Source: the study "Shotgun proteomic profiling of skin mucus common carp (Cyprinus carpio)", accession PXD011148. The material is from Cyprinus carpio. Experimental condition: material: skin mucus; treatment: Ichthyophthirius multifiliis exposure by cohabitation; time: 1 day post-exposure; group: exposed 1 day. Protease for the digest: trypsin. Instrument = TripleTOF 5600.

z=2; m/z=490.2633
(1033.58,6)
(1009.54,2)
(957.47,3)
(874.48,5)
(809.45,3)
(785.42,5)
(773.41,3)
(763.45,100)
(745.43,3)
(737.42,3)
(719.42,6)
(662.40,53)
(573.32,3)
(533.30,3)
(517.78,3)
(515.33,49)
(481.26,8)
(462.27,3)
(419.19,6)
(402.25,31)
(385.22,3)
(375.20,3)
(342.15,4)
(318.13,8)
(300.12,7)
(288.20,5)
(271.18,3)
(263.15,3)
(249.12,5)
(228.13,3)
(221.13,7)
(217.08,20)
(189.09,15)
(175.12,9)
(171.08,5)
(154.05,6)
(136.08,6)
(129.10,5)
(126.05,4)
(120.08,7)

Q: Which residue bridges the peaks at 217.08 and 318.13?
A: Spacing 101.05 -> threonine (T), residue mass 101.05.

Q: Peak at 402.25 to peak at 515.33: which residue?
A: The observed gap, 113.08, agrees with the residue mass of leucine or isoleucine (L/I), 113.08.

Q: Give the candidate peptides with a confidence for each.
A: SETFINLR (very strong, 99%)

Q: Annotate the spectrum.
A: imm(F) (120.08), y1 (175.12), a2 (189.09), b2 (217.08), int(TF-CO) (221.13), int(IN) (228.13), int(TF) (249.12), y2-NH3 (271.18), y2 (288.20), b3-H2O (300.12), b3 (318.13), int(FIN) (375.20), y3-NH3 (385.22), y3 (402.25), precursor-H2O²⁺ (481.26), y4 (515.33), y5 (662.40), y6-H2O (745.43), y6 (763.45), y7-H2O (874.48)